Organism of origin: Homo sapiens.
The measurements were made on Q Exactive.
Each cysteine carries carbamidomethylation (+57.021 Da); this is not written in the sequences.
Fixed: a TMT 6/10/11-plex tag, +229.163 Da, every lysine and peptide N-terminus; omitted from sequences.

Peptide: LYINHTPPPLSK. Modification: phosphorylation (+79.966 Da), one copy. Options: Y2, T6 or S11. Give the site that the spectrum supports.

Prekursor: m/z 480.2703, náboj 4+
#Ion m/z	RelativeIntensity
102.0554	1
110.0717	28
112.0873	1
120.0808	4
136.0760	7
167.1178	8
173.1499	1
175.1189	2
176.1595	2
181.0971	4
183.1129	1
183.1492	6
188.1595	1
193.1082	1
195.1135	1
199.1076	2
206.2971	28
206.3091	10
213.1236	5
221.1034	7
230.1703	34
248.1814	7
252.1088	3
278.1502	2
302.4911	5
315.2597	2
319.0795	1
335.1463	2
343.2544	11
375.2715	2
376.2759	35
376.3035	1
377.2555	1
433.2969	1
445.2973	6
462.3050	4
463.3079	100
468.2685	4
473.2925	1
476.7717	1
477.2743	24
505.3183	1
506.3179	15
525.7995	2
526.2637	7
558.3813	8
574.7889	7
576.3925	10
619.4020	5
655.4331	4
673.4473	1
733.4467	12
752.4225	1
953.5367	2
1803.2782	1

Agreement with b2 at 506.3179, b3 at 619.4020 and b4 at 733.4467 is found for T6 but not for Y2. The ions y2 at 463.3079, b7²⁺ at 574.7889 and y3 at 576.3925 fit T6 and not S11. LYINHT(ph)PPPLSK, with T6 as the site.

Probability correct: 99%
What each peak is:
110.0717,H immonium
136.0760,Y immonium
167.1178,internal PP-CO
195.1135,internal PP
230.1703,tag ion
252.1088,internal NH
315.2597,a1
319.0795,internal HT(ph)
343.2544,b1
376.2759,y1
445.2973,y2-H2O
463.3079,y2
477.2743,b6-H3PO4²⁺
506.3179,b2
525.7995,b7-H3PO4²⁺
526.2637,b6²⁺
558.3813,y3-H2O
574.7889,b7²⁺
576.3925,y3
619.4020,b3
655.4331,y4-H2O
673.4473,y4
733.4467,b4
953.5367,b6-H3PO4